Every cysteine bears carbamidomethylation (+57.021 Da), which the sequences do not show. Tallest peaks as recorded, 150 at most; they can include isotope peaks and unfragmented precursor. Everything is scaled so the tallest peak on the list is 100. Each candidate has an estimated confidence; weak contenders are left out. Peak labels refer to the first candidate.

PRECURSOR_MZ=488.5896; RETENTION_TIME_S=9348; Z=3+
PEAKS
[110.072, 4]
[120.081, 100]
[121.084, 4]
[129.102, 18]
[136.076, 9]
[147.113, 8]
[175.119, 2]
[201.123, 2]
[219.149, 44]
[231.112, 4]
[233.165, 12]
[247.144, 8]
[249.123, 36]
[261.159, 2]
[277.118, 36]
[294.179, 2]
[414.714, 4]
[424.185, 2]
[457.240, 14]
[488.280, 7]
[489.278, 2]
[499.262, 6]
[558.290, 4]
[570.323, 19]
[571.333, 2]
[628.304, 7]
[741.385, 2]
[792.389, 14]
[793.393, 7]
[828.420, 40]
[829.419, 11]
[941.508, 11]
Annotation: 110.072 (imm. H) | 120.081 (imm. F) | 121.084 (imm. F M+1) | 129.102 (y1-H2O) | 147.113 (y1) | 201.123 (int IS) | 219.149 (a2) | 247.144 (b2) | 249.123 (int FE-CO) | 261.159 (y2) | 277.118 (int FE) | 414.714 (y7 2+) | 424.185 (int FEF) | 499.262 (y4) | 628.304 (y5) | 741.385 (y6) | 828.420 (y7) | 829.419 (y7 M+1) | 941.508 (y8)
Candidate peptides: {"VFEFISLEHTNK": "99%"}
PTMs: none
Chemical formula: C68H102N16O20
Precursor error: +0.9 ppm
Share of listed intensity explained: 78%
Bonds covered: 8 of 11
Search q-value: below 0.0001
Source protein: SAM-dependent methyltransferase (PP_5469, A0A140FW18)
Species: Pseudomonas putida
Observed mass: 1462.747 Da
Order taken from the database: V1-F2, E3-F4, H9-T10
Probable second peptide in the scan: KAGAEIVSFTYFK (3+), giving 294.179 (y2) | 457.240 (b5) | 558.290 (y4) | 570.323 (b6) | 792.389 (y6)

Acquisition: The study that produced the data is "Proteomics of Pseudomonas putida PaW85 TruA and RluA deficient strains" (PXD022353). Organism: Pseudomonas putida KT2440. The sample: strain: PaW85 (KT2440 isogenic); material: whole cells; genotype: rluA deletion; medium: M9 glucose + casamino acids; time: mid-log phase. For digestion, trypsin was used. The experiment used LTQ Orbitrap XL as its mass spectrometer.